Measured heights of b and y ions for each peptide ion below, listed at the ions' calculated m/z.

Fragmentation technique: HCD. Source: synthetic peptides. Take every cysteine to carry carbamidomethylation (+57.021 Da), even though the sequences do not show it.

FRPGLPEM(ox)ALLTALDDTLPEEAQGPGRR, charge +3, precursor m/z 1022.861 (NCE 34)
175.119	36	y1+
304.177	24	b2+
371.209	28	y7++
435.731	19	y8++
508.255	11	b9++
548.778	36	y10++
571.335	10	b5+
605.320	12	y11++
621.339	6	b11++
655.844	100	y12++
713.358	53	y13++
741.411	7	y7+
862.932	7	y16++
969.998	8	y18++
1096.549	22	y10+

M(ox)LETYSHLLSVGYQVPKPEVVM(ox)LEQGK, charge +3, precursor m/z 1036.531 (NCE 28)
147.113	28	y1+
204.134	18	y2+
261.127	36	b2+
332.193	19	y3+
390.169	28	b3+
491.217	15	b4+
573.297	20	y10++
674.334	28	b12++
685.871	46	y12++
721.355	17	y6+
820.423	20	y7+
869.429	14	b15++
878.371	22	b7+
959.011	20	y17++
991.455	32	b8+
1059.069	24	y19++
1104.539	29	b9+
1145.587	80	y10+
1191.571	15	b10+
1227.657	28	y22++
1290.640	20	b11+
1347.661	17	b12+
1370.735	100	y12+
1424.234	12	y25++
1737.852	29	b15+

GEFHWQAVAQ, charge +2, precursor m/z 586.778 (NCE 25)
147.076	74	y1+
159.095	1	imm W
187.071	1	b2+
218.114	100	y2+
317.182	5	y3+
388.219	2	y4+
393.172	1	b6++
428.690	9	b7++
471.199	6	b4+
478.225	7	b8++
513.743	4	b9++
516.278	1	y5+
558.267	2	y9++
657.278	8	b5+
702.357	1	y6+
785.337	14	b6+
856.374	42	b7+
955.442	90	b8+
986.484	1	y8+
1026.479	55	b9+

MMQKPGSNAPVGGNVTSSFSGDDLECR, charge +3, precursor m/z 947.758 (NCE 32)
175.119	22	y1+
263.088	17	b2+
335.150	47	y2+
391.147	28	b3+
464.192	12	y3+
473.218	12	b9++
577.276	47	y4+
685.321	8	b14++
692.303	38	y5+
734.855	12	b15++
807.330	11	y6+
864.352	56	y7+
945.428	29	b9+
951.384	87	y8+
1098.452	57	y9+
1141.549	21	b11+
1185.484	50	y10+
1272.516	82	y11+
1369.635	14	b14+
1373.564	100	y12+
1472.632	11	y13+

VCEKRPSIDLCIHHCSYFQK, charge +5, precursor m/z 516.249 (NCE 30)
147.113	34	y1+
211.624	6	y3++
260.106	24	b2+
275.171	16	y2+
337.176	10	b5++
362.518	8	b9+++
369.499	4	y8+++
389.149	6	b3+
416.687	12	y6++
422.240	64	y3+
429.219	4	b7++
460.538	4	y10+++
485.216	25	y7++
491.251	8	b12+++
498.232	18	y11+++
543.274	100	b9++
553.745	47	y8++
582.624	14	b14+++
585.303	32	y4+
599.816	35	b10++
610.287	31	y9++
635.968	16	b15+++
664.978	29	b16+++
672.335	21	y5+
679.831	14	b11++
690.303	39	y10++
719.333	8	b17+++
730.363	14	y17+++
736.373	6	b12++
746.845	9	y11++
804.358	11	y12++
804.903	26	b13++
832.366	13	y6+
969.425	13	y7+
1085.541	5	b9+

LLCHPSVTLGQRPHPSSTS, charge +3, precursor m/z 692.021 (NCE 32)
207.098	11	y2+
227.175	14	b2+
387.206	29	b3+
478.214	65	y5+
524.265	31	b4+
727.373	11	y14++
775.900	82	y15++
798.925	100	b14++
844.429	17	y16++
924.445	16	y17++

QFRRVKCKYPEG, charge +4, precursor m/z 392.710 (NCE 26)
205.082	4	y2+
302.135	9	y3+
368.547	5	b8+++
422.901	98	b9+++
432.235	4	b3+
455.252	100	b10+++
480.591	5	y11+++
488.269	3	b7++
498.266	70	b11+++
552.316	18	b8++
633.848	38	b9++

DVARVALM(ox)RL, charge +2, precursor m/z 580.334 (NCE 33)
132.102	15	y1+
215.103	43	b2+
286.140	8	b3+
288.203	12	y2+
306.677	4	b6++
310.183	4	y5++
363.219	4	b7++
435.238	5	y3+
436.737	3	b8++
442.241	24	b4+
473.287	7	y8++
514.787	32	b9++
522.821	100	y9++
612.346	27	b6+
619.360	25	y5+
718.428	25	y6+
725.430	48	b7+
872.466	19	b8+

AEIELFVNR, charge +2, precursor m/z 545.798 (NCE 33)
175.119	9	y1+
201.087	85	b2+
289.162	14	y2+
314.171	19	b3+
324.695	2	y5++
388.230	28	y3+
443.214	12	b4+
445.758	2	y7++
535.299	77	y4+
556.298	2	b5+
648.383	96	y5+
703.366	1	b6+
777.425	100	y6+
890.509	57	y7+
1019.552	1	y8+

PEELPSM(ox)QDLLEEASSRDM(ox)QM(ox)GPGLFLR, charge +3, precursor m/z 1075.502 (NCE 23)
175.119	7	y1+
227.103	40	b2+
356.145	85	b3+
469.229	100	b4+
566.282	5	b5+
849.409	5	y15++
913.930	4	y16++
978.451	6	y17++
1022.462	4	b18++
1034.993	7	y18++
1091.535	4	y19++
1149.049	4	y20++
1181.581	4	y10+
1378.638	57	y24++
1435.180	4	y25++

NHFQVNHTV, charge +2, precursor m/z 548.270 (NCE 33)
110.071	54	imm H
118.086	10	y1+
219.134	23	y2+
252.109	100	b2+
356.193	16	y3+
399.178	26	b3+
439.207	18	b7++
626.305	17	b5+
740.347	24	b6+
844.431	28	y7+

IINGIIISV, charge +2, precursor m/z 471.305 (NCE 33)
118.086	51	y1+
205.118	100	y2+
227.175	75	b2+
398.240	39	b4+
511.324	34	b5+

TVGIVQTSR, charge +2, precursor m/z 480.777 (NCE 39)
175.119	40	y1+
201.123	35	b2+
258.145	28	b3+
262.151	6	y2+
363.199	8	y3+
491.257	19	y4+
590.326	41	y5+
703.410	8	y6+
760.431	100	y7+